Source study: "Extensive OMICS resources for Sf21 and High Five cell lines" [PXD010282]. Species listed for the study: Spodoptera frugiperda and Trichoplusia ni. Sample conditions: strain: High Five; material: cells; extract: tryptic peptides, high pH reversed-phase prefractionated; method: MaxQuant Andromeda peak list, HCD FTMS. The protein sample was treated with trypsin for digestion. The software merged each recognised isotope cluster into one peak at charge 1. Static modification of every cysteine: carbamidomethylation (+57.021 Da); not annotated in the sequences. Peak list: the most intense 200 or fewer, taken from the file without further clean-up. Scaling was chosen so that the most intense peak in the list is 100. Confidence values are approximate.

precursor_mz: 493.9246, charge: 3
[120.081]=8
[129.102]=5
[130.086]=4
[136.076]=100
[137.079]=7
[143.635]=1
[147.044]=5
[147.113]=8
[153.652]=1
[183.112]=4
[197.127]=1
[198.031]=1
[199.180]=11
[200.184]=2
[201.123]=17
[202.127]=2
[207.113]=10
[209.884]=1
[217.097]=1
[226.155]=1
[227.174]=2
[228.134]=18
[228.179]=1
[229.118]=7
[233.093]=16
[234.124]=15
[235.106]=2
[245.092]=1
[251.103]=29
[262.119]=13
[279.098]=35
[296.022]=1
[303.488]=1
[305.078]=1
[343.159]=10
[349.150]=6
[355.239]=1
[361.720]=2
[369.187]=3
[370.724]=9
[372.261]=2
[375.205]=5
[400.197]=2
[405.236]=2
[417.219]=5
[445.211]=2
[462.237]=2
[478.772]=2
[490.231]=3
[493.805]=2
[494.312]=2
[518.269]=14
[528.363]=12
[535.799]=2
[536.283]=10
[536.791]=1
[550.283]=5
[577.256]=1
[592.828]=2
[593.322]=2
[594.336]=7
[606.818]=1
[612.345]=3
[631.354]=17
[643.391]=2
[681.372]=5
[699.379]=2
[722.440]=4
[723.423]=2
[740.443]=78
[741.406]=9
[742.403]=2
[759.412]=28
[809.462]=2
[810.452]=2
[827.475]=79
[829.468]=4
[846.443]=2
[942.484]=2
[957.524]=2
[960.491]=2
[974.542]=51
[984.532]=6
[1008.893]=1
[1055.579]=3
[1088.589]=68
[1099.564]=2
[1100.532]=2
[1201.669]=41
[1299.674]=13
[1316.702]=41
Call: YDINFSPDRPKK, almost certain, 99%
Modified residues: none; Elemental formula: C67H102N18O20; Intensity explained: 81%; Source protein: Protein argonaute-2-like (LOC113497680, A0A7E5VYF7); Location: 294-305; Observed mass: 1478.752 Da; Order not fixed by the main ion series: P10-K11
Annotated peaks:
120.081 → Imm-F
129.102 → y(1)-H2O
130.086 → y(1)-NH3
136.076 → Imm-Y
137.079 → Imm-Y isotope
147.113 → y(1)
201.123 → DI-CO internal
202.127 → DI-CO internal isotope
207.113 → FS-CO internal
217.097 → FS-H2O internal
226.155 → PK internal
228.134 → IN internal
229.118 → DI internal
234.124 → NF-CO internal
235.106 → FS internal
251.103 → a(2)
262.119 → NF internal
279.098 → b(2)
343.159 → DIN internal
349.150 → NFS internal
355.239 → y(3)-NH3
361.720 → y(6)-H2O++
369.187 → PDR internal
370.724 → y(6)++
372.261 → y(3)
375.205 → INF internal
405.236 → y(7)-H2O++
462.237 → INFS internal
478.772 → y(8)-H2O++
490.231 → DINF internal
528.363 → y(4)
536.283 → y(9)-NH3++
592.828 → y(10)-NH3++
594.336 → PDRPK internal
643.391 → y(5)
722.440 → y(6)-H2O
723.423 → y(6)-NH3
740.443 → y(6)
809.462 → y(7)-H2O
810.452 → y(7)-NH3
827.475 → y(7)
957.524 → y(8)-NH3
974.542 → y(8)
1088.589 → y(9)
1201.669 → y(10)
1299.674 → y(11)-NH3
1316.702 → y(11)